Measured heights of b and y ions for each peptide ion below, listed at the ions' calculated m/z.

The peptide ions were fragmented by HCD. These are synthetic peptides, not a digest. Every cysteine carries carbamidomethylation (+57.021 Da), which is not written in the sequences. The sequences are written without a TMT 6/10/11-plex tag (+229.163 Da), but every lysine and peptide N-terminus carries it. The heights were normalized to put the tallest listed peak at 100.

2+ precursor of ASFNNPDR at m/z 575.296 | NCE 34
175.119 100 y1
301.207 18 b1
387.199 11 y3
388.239 10 b2
501.242 4 y4
535.308 10 b3
615.284 4 y5
649.351 23 b4
762.353 4 y6
763.394 34 b5
849.385 14 y7
860.446 1 b6
975.473 42 b7

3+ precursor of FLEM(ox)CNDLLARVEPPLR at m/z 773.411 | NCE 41
175.119 57 y1
241.658 1 y4²⁺
288.203 1 y2
377.239 32 b1
385.256 5 y3
433.764 1 y7²⁺
469.283 2 y8²⁺
482.309 100 y4
490.323 23 b2
525.825 2 y9²⁺
582.367 40 y10²⁺
611.351 5 y5
619.365 32 b3
639.880 2 y11²⁺
696.902 5 y12²⁺
710.420 10 y6
766.401 3 b4
776.917 3 y13²⁺
804.907 2 b11²⁺
918.963 2 b13²⁺
1072.558 1 b16²⁺
1155.501 2 b7

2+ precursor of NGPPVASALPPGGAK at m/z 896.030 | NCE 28
344.213 10 b1
376.276 7 y1
401.235 11 b2
447.313 2 y2
498.287 5 b3
504.334 3 y3
561.356 3 y4
658.409 8 y5
694.409 10 b5
695.916 9 y13²⁺
724.427 1 y14²⁺
755.461 100 y6
765.446 10 b6
852.478 6 b7
868.545 9 y7
923.515 18 b8
939.582 4 y8
1026.615 8 y9
1036.599 58 b9
1097.652 8 y10
1133.652 2 b10
1293.773 2 y12
1390.826 4 y13
1415.784 1 b14
1447.847 3 y14

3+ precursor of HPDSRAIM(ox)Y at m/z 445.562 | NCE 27
182.081 30 y1
184.118 9 b1²⁺
290.158 13 b3²⁺
329.117 11 y2
367.229 93 b1
411.725 7 b5²⁺
447.243 17 b6²⁺
484.729 42 y8²⁺
503.785 86 b7²⁺
577.303 100 b8²⁺
579.309 42 b3
669.339 1 y5
756.371 12 y6
871.398 10 y7
968.451 4 y8

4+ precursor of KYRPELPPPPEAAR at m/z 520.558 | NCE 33
175.119 2 y1
317.193 3 y3
320.674 2 y6²⁺
369.201 2 y7²⁺
378.234 7 b5³⁺
415.929 10 b6³⁺
417.727 3 y8²⁺
446.236 2 y4
448.280 100 b7³⁺
480.631 18 b8³⁺
512.982 2 b9³⁺
543.289 23 y5
566.848 6 b5²⁺
623.390 12 b6²⁺
640.341 13 y6
671.916 1 b7²⁺
737.394 4 y7
834.447 1 y8

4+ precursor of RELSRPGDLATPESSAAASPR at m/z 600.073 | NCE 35
175.119 10 y1
251.143 1 y5²⁺
272.172 12 y2
286.661 1 y6²⁺
359.204 24 y3
380.882 22 b8³⁺
386.271 5 b1
418.577 5 b9³⁺
430.241 62 y4
436.269 4 b5²⁺
442.256 18 b10³⁺
475.939 33 b11³⁺
486.741 9 y10²⁺
501.278 100 y5
508.289 9 b12³⁺
513.306 1 b7²⁺
515.314 2 b2
537.265 2 y11²⁺
551.304 22 b13³⁺
570.820 55 b8²⁺
572.315 56 y6
580.314 5 b14³⁺
627.362 13 b9²⁺
659.347 39 y7
662.880 33 b10²⁺
713.404 75 b11²⁺
746.379 63 y8
761.931 2 b12²⁺
826.452 49 b13²⁺
869.968 9 b14²⁺
871.531 2 b5
875.422 20 y9
913.484 9 b15²⁺
949.003 4 b16²⁺
972.474 19 y10

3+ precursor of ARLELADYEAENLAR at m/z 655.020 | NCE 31
175.119 16 y1
350.221 16 b4²⁺
442.282 5 b6²⁺
473.283 11 y4
499.795 100 b7²⁺
581.327 11 b8²⁺
602.326 5 y5
645.848 37 b9²⁺
673.363 21 y6
681.367 16 b10²⁺
745.888 21 b11²⁺
802.405 11 y7
802.910 26 b12²⁺
859.452 5 b13²⁺
894.970 5 b14²⁺
965.469 37 y8
1080.496 5 y9

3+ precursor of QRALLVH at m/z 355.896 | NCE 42
156.077 100 y1
255.145 5 y2
257.669 54 b2²⁺
293.187 28 b3²⁺
349.729 17 b4²⁺
358.229 16 b1
406.271 2 b5²⁺
514.330 7 b2
585.367 7 b3
698.451 8 b4

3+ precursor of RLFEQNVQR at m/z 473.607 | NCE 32
175.119 56 y1
193.639 12 b1²⁺
303.178 19 y2
388.237 25 b4²⁺
402.246 16 y3
452.266 28 b5²⁺
509.288 100 b6²⁺
516.289 41 y4
558.822 38 b7²⁺
622.851 31 b8²⁺
644.347 38 y5
773.390 16 y6
775.466 6 b4
903.525 3 b5
920.458 9 y7
1017.568 12 b6
1033.542 6 y8

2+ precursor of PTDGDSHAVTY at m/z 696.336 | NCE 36
182.081 3 y1
283.129 7 y2
428.271 2 b2
470.222 74 b7²⁺
505.741 34 b8²⁺
543.298 16 b3
555.275 4 b9²⁺
600.319 2 b4
715.346 43 b5
802.378 100 b6
939.437 7 b7
1010.474 3 b8

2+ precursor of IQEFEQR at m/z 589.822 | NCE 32
175.119 39 y1
303.178 100 y2
343.254 26 b1
432.220 2 y3
471.313 15 b2
579.289 23 y4
600.355 45 b3
708.331 7 y5
747.424 30 b4
836.390 27 y6
876.466 74 b5
1004.525 17 b6

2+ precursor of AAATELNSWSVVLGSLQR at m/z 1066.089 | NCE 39
175.119 49 y1
301.207 91 b1
303.178 11 y2
372.244 100 b2
416.262 8 y3
443.282 73 b3
503.294 8 y4
544.329 40 b4
560.315 27 y5
673.372 76 b5
772.468 14 y7
786.456 30 b6
871.536 9 y8
900.499 24 b7
958.568 18 y9
987.531 19 b8
1144.647 7 y10
1173.610 6 b9
1231.679 8 y11
1260.642 5 b10
1345.722 11 y12
1458.806 11 y13

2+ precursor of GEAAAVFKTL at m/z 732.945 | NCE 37
287.192 18 b1
416.234 61 b2
487.271 42 b3
558.308 61 b4
590.407 33 y3
616.874 77 b8²⁺
629.346 100 b5
667.398 31 b9²⁺
728.414 89 b6
737.476 54 y4
836.544 21 y5
875.482 33 b7
907.581 20 y6
978.619 16 y7
1049.656 17 y8
1178.698 8 y9